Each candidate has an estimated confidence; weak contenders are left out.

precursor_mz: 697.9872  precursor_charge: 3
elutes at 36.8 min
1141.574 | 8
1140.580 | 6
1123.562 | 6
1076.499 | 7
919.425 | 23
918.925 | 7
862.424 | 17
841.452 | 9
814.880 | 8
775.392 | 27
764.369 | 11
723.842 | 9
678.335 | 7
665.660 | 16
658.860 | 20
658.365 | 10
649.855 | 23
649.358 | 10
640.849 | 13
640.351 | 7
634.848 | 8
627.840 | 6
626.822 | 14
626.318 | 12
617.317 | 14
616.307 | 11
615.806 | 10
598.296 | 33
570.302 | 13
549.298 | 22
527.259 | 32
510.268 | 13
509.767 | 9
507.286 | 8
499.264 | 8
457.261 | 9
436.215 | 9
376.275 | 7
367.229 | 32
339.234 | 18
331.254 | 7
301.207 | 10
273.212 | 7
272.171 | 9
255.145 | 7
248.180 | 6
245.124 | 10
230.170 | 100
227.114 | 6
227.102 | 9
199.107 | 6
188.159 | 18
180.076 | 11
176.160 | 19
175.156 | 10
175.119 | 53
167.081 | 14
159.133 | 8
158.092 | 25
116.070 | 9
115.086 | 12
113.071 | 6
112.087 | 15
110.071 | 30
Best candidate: [TMT6plex]-HC[Carbamidomethyl]APS[Phospho]PDRSPELSSSR
Probability: 0.99
Modifications: a TMT 6/10/11-plex tag on the N-terminus, carbamidomethylation on C2 and phosphorylation on S5 | Formula: C79[13C]4H136N26[15N]O32PS | Theoretical neutral mass: 2090.9408 Da | Bonds covered: 11 of 15 | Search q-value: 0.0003
Peaks accounted for: tag ion at 230.170 | y1 at 175.119 | b3 at 598.296 | b1 at 367.229 | b2 at 527.259 | Imm-H at 110.071 | y7 at 775.392 | y1-17 at 158.092 | y5 at 549.298 | a1 at 339.234 | y8 at 862.424 | Imm-R-17 at 112.087 | a3 at 570.302 | y11(2+)+i at 616.307 | b5-98 at 764.369 | y11(2+) at 615.806 | y2-17 at 245.124 | y9(2+) at 509.767 | y4 at 436.215 | a2 at 499.264 | y6 at 678.335

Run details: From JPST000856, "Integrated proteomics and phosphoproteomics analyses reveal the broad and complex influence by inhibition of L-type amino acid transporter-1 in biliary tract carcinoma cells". Taxonomy: Homo sapiens. Sample details: strain: KKU-100; material: biliary tract cancer cells; extract: IMAC phosphopeptide enrichment. The peptides result from digestion with trypsin. The experiment used Q Exactive as its mass spectrometer.